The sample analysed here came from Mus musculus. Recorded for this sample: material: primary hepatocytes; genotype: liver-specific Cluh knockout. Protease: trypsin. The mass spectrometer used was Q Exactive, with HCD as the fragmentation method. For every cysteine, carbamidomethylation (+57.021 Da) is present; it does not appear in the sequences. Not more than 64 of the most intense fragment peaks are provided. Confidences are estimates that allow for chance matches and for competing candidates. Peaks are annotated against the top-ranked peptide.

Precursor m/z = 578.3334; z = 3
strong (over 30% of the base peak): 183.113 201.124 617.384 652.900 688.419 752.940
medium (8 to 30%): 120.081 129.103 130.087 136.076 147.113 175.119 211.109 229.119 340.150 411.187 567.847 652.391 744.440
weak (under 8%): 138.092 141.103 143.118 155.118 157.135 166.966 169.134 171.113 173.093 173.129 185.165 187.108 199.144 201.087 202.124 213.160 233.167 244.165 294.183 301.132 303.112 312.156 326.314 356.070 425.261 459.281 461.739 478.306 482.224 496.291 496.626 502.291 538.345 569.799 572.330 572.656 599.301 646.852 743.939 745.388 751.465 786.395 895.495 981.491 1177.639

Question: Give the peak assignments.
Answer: 175.12 -> y1 +R; 425.26 -> y3 +HL; 538.35 -> y4 +L; 652.39 -> y5 +N; 751.47 -> y6 +V; 567.85 -> y9++ +NRL; 617.38 -> y10++ +V; 652.90 -> y11++ +A; 688.42 -> y12++ +A; 459.28 -> y12+++; 752.94 -> y13++ +E; 229.12 -> b2 +EV; 599.30 -> b6; 743.94 -> y13-H2O++; 211.11 -> b2-H2O; 340.15 -> b3-H2O; 411.19 -> b4-H2O; 482.22 -> b5-H2O; 1177.64 -> b11-H2O; 201.12 -> a2; 572.33 -> precursor-H2O+++; 572.66 -> precursor-NH3+++; 143.12 -> int AV-CO; 171.11 -> int AV; 173.09 -> int EA-CO; 185.17 -> int LV-CO; 201.09 -> int EA; 213.16 -> int LV

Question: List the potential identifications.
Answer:
  EVEAAVNRLVNLHLR, probability 99%